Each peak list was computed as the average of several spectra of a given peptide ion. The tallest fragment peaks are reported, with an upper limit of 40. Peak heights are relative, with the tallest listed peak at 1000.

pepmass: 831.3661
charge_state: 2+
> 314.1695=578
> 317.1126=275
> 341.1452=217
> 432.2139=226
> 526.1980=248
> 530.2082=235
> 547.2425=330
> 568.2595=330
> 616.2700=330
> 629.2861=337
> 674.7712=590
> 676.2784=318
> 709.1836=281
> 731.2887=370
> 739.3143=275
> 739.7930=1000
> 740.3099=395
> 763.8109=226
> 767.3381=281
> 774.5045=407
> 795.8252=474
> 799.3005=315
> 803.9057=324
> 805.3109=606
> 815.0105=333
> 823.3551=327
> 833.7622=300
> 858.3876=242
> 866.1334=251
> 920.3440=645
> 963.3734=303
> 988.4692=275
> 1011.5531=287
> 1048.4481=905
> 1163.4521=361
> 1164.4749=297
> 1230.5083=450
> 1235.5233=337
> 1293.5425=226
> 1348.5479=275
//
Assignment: ALEGGADKDEEDAEGR [0.99]
Modified residues: none; Theoretical neutral mass: 1660.7176 Da; Bonds covered: 10 of 15
Peak annotations: y9 = 1048.4481 | y8 = 920.3440 | y7 = 805.3109 | y13^2+ = 674.7712 | b3 = 314.1695 | y15^2+ = 795.8252 | b12 = 1230.5083 | y10 = 1163.4521 | y5 = 547.2425 | y6 = 676.2784 | y10 isotope = 1164.4749 | y14^2+ = 739.3143 | y13 = 1348.5479 | y5-17 = 530.2082 | y4 = 432.2139

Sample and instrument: This sample is of Zea mays origin. Fragmented by CID.